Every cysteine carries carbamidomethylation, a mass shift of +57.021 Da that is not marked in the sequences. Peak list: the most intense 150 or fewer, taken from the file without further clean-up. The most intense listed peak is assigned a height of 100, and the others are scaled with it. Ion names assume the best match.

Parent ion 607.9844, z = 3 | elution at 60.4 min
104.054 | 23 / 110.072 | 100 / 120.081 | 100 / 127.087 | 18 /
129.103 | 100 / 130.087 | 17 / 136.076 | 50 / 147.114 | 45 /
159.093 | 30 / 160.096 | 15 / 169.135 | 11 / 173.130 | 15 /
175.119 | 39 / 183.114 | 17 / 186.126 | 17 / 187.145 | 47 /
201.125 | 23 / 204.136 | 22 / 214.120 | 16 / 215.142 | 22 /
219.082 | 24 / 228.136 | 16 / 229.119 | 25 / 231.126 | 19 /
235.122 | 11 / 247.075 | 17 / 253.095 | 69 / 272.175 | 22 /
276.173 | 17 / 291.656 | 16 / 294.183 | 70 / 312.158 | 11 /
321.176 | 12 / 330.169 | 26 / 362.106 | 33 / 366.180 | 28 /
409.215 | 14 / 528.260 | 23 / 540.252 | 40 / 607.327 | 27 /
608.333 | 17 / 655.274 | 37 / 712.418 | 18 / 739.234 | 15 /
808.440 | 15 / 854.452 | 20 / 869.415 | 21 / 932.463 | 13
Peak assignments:
147.11  y1
294.18  y2
409.22  y3
540.25  y4
655.27  y5
869.42  y7
276.17  b2
528.26  b4
321.18  b5++
854.45  b7
129.10  y1-H2O
130.09  y1-NH3
173.13  internal VT-CO
183.11  internal VT-H2O
186.13  internal VN-CO
187.15  internal TL-CO
201.13  internal VT
214.12  internal VN
215.14  internal TL
219.08  internal DM-CO
229.12  internal DL
247.08  internal DM
253.10  internal HD
312.16  internal TLD-H2O
330.17  internal TLD
362.11  internal DMD
366.18  internal HDL
104.05  immonium M
110.07  immonium H
120.08  immonium F
Sequences that fit:
1. FKHDLVNVTLDMDFK | very strong, 99%
Calculated mass: 1820.9131 Da
Precursor mass error: +10.0 ppm
Cleavages seen: 10 of 14
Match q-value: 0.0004
From protein: Voltage-dependent anion channel protein 2 (CLF_102045, H2KPI5)
Protein positions: 115-129
Taxon: Clonorchis sinensis
Measured neutral mass: 1820.931 Da

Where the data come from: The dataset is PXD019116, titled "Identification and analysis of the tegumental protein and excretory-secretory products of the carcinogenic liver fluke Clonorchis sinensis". Organisms in this study: Rattus norvegicus and Clonorchis sinensis. Sample details: time: adult stage. Digestion: trypsin. For these measurements the instrument was LTQ Orbitrap Elite.